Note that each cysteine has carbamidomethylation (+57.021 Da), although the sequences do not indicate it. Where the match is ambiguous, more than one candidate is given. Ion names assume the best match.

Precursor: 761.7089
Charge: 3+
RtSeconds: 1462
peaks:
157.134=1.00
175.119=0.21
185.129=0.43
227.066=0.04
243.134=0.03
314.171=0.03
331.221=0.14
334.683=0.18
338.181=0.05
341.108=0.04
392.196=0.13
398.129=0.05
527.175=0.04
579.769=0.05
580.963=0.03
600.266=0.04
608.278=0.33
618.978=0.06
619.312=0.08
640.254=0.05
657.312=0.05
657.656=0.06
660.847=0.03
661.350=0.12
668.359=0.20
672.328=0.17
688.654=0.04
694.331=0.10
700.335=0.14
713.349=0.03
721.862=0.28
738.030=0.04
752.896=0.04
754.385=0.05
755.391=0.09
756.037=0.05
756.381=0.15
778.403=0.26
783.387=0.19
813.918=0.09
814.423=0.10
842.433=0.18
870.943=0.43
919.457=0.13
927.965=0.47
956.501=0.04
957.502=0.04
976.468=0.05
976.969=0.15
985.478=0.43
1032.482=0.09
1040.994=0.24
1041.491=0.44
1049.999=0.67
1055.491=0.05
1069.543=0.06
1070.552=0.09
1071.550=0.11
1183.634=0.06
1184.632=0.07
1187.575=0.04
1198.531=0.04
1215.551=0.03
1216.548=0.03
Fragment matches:
y(1)	175.119
y(2)	331.221
y(5)	668.359
y(5)++	334.683
y(6)	783.387
y(6)++	392.196
y(9)++	579.769
y(10)	1215.551
y(10)++	608.278
y(11)++	672.328
y(12)++	721.862
y(13)++	778.403
y(14)++	813.918
y(15)++	842.433
y(16)++	870.943
y(17)++	927.965
y(18)++	985.478
y(19)++	1049.999
y(19)+++	700.335
y(20)+++	738.030
b(2)	185.129
b(3)	314.171
b(6)	600.266
y(10)-NH3	1198.531
y(12)-NH3++	713.349
y(17)-NH3++	919.457
y(18)-H2O++	976.468
y(19)-H2O++	1040.994
y(19)-NH3++	1041.491
b(7)-NH3	640.254
a(2)	157.134
precursor-NH3+++	756.037
int. IE	243.134
y(14)++ 13C	814.423
y(10) 13C	1216.548
Candidate: AIEDNGGAIVKGPYDDAHERR
Confidence in the match: 0.99
Other possibilities: nothing close
Chemical formula: C96H151N31O34
Monoisotopic mass: 2282.1040 Da
Mass error: +0.4 ppm
Matched intensity: 79%
Bond coverage: 16 of 20
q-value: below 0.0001
Taxon: Frankia alni
Stretches of unproven order: P13-D15, A17-E19

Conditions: Organism(s): Frankia alni ACN14a. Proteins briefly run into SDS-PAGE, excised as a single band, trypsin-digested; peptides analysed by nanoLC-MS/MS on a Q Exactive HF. Sample details: strain: ACN14a. Proteolytic enzyme: trypsin.